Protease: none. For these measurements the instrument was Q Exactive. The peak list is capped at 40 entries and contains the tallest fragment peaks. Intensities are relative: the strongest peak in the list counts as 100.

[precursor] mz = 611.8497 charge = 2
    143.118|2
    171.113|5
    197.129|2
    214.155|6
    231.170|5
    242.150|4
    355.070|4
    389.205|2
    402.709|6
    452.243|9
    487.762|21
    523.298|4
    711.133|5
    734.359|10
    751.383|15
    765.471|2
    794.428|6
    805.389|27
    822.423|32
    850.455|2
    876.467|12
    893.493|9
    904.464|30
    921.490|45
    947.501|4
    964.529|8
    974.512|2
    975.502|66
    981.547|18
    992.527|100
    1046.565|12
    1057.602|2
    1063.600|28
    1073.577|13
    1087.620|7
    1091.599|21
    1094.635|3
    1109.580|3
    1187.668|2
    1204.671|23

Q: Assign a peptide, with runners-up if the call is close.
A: QLSERHAVAVL (prob. 99%)

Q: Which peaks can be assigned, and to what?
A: {"b9": 992.527, "b9-NH3": 975.502, "b8": 921.490, "b7": 822.423, "b8-NH3": 904.464, "a10": 1063.600, "b7-NH3": 805.389, "b10": 1091.599, "b9-H2O^2": 487.762, "y9": 981.547, "b6": 751.383, "b10-H2O": 1073.577, "b6-NH3": 734.359, "a8": 893.493, "b8-H2O^2": 452.243, "y9-NH3": 964.529, "a7": 794.428, "a2": 214.155, "b7-H2O^2": 402.709, "y2": 231.170, "internal-AV": 171.113, "b2": 242.150, "y10": 1094.635, "internal-AV-CO": 143.118, "b9-H2O": 974.512, "y7": 765.471}